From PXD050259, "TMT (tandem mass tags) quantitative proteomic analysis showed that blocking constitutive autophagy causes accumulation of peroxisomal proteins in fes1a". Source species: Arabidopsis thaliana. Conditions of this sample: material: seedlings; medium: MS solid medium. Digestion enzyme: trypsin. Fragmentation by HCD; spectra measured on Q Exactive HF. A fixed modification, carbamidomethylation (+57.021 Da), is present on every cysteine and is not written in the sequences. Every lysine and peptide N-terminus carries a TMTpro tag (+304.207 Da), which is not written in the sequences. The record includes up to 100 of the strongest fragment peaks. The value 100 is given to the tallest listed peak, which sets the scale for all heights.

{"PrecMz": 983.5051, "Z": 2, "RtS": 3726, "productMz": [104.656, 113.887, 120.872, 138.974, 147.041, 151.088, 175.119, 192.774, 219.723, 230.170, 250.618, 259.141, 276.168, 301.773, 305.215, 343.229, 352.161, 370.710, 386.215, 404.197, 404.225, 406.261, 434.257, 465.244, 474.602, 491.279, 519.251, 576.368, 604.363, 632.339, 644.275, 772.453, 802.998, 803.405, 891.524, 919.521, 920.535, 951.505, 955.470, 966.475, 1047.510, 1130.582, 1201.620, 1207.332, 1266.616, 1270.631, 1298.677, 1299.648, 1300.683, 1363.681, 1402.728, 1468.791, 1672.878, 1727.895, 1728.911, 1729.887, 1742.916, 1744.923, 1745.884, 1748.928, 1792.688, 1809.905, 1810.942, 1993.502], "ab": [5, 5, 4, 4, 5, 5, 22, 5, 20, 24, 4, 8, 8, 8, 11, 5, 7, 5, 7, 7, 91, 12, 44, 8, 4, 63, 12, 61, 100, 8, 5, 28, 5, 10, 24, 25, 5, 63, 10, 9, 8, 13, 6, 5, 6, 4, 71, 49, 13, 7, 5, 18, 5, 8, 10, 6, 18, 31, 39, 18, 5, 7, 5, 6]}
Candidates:
1. EGLPAFPM(ox)GNIDQTR (0.99)
PTMs: oxidation on M8
Intensity explained: 55%
Source protein: Ketol-acid reductoisomerase, chloroplastic (At3g58610, Q05758)
Position in protein: 420-434
Residues whose order the peaks leave open: P4-A5, P7-M8, G9-N10
Explained peaks:
mz,ion
604.363,b3
404.225,y3
491.279,b2
951.505,p-CH4SO(2+)
576.368,a3
434.257,b1
772.453,b5
919.521,b6
891.524,a6
175.119,y1
406.261,a1
519.251,y4
305.215,intact tag
803.405,y7
1728.911,b14-CH4SO+i
259.141,y2-NH3
276.168,y2
1727.895,b14-CH4SO
632.339,y5
386.215,y3-H2O
644.275,int PM(ox)GNID